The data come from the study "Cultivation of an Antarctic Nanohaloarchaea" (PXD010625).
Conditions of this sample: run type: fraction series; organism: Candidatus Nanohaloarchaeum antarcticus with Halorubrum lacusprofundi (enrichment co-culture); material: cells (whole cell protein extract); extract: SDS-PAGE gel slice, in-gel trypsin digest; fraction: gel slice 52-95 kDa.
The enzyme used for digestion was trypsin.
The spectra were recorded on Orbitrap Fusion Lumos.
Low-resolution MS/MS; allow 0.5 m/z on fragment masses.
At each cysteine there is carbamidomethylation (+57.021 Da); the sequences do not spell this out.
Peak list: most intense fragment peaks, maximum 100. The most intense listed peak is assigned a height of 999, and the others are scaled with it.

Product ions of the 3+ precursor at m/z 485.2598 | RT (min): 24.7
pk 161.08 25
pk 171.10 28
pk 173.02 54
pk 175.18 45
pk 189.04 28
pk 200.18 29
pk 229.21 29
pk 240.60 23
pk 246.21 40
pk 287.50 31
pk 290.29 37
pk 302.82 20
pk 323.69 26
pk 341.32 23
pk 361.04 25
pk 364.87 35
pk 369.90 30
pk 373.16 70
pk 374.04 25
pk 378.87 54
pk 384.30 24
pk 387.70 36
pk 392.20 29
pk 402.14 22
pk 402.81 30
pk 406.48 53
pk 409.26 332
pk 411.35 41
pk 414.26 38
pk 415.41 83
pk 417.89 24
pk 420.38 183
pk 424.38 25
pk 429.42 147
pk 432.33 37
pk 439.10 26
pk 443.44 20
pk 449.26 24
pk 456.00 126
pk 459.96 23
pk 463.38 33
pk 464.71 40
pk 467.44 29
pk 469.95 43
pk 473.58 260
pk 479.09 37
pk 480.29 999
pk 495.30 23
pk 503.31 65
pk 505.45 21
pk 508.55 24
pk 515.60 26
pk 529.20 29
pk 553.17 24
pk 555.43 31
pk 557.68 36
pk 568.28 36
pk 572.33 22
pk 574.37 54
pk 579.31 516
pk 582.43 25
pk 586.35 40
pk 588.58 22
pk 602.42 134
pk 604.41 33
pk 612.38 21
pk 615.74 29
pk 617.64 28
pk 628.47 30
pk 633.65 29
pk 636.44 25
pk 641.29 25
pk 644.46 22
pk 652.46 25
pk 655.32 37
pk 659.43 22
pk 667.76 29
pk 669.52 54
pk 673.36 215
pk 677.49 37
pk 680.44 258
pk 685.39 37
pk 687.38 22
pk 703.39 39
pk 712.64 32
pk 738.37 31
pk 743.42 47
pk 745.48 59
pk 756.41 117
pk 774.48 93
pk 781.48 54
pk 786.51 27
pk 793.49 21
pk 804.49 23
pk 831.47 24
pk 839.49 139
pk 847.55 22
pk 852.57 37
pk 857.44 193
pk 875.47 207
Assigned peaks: 175.18 is y1 +R; 246.21 is y2 +A; 409.26 is y3 +Y; 480.29 is y4 +A; 579.31 is y5 +V; 680.44 is y6 +T; 781.48 is y7 +T; 852.57 is y8 +A; 189.04 is b2 +TS; 432.33 is b4 +DK; 503.31 is b5 +A; 602.42 is b6 +V; 673.36 is b7 +A; 774.48 is b8 +T; 875.47 is b9 +T; 756.41 is b8-18; 857.44 is b9-18; 429.42 is b9-18^2
Interpretation: TSDKAVATTVAYAR (99%)
Mods: none
Share of listed intensity explained: 52%
Bond coverage: 11 of 13
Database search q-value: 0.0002
Measured neutral mass: 1452.758 Da